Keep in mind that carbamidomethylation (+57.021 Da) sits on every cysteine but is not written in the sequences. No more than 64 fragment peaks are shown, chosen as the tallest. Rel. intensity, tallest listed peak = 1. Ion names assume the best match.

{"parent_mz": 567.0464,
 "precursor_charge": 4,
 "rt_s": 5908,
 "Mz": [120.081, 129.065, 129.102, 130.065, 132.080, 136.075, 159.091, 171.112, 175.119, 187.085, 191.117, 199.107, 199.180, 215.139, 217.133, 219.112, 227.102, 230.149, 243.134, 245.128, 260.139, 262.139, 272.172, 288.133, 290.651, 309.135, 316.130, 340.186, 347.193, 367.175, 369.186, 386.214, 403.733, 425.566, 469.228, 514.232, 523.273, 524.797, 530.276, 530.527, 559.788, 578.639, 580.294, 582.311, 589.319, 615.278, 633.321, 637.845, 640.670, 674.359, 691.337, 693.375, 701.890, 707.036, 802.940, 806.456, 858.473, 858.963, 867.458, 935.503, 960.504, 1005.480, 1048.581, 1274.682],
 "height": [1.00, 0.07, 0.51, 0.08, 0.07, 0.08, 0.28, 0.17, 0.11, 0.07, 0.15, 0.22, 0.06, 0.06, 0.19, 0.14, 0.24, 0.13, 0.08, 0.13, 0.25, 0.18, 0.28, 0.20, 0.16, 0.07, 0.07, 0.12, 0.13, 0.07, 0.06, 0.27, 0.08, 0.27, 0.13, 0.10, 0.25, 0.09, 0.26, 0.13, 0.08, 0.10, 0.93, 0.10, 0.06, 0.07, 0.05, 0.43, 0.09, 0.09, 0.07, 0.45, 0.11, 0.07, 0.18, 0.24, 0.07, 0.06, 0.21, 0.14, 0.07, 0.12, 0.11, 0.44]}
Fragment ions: 175.119: y1 +R | 272.172: y2 +P | 386.214: y3 +N | 523.273: y4 +H | 262.139: y4(2+) | 580.294: y5 +G | 290.651: y5(2+) | 693.375: y6 +L | 347.193: y6(2+) | 806.456: y7 +L | 403.733: y7(2+) | 935.503: y8 +E | 1048.581: y9 +L | 524.797: y9(2+) | 589.319: y10(2+) +E | 1274.682: y11 +P | 637.845: y11(2+) | 425.566: y11(3+) | 701.890: y12(2+) +K | 802.940: y14(2+) +TT | 867.458: y15(2+) +E | 578.639: y15(3+) | 960.504: y16(2+) +W | 640.670: y16(3+) | 530.276: y18(4+) +PT | 245.128: b2 +FP | 369.186: y3-17 | 217.133: a2 | 171.112: int LG | 199.107: int PT | 215.139: int EL-28 | 227.102: int PE | 230.149: int TK | 243.134: int EL | 260.139: int TW-28 | 288.133: int TW | 316.130: int WE | 340.186: int PEL | 469.228: int PELE | 514.232: int PTWE | 582.311: int PELEL | 615.278: int PTWET | 120.081: immonium F | 159.091: immonium W | 530.527: y18(4+) isotope
Assignment: FPTWETTKPELELLGHNPR (high)
Chemical formula: C104H157N27O30; Precursor error: -1.1 ppm; Share of listed intensity explained: 83%; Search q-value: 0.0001; Taxon: Homo sapiens; Measured neutral mass: 2264.156 Da

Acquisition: Species sampled: Homo sapiens. The protein sample was treated with trypsin for digestion. Instrument used: Q Exactive. Fragmentation used: HCD.